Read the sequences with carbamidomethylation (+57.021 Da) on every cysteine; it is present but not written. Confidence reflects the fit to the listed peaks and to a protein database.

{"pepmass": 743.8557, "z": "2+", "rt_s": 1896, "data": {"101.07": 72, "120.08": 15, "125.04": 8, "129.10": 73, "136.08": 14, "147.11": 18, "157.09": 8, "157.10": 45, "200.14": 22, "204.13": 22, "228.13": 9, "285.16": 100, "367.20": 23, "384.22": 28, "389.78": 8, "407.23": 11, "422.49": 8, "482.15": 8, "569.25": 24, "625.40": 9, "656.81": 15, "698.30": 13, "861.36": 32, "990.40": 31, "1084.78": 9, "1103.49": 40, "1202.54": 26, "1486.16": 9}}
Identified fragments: y1 +K at 147.11, y2 +G at 204.13, y3 +Y at 367.20, y5 +SD at 569.25, y6 +E at 698.30, y7 +Y at 861.36, y8 +E at 990.40, y9 +I at 1103.49, y10 +V at 1202.54, b2 +GV at 157.10, b3 +Q at 285.16, b4 +V at 384.22, y11-H2O^2 at 656.81, a2 at 129.10, int(VQ-CO) at 200.14, int(VQ) at 228.13, imm Q at 101.07, imm Y at 136.08
Plausible peptides:
1. GVQVIEYESDYGK	99%
Modifications: none
Molecular formula: C66H99N15O24
Bonds covered: 10 of 12
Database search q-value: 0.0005
Stretches of unproven order: G1-V2, S9-D10

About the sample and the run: Proteins were proteolysed with trypsin. The fragmentation method was HCD, and the measurements were made on Q Exactive HF.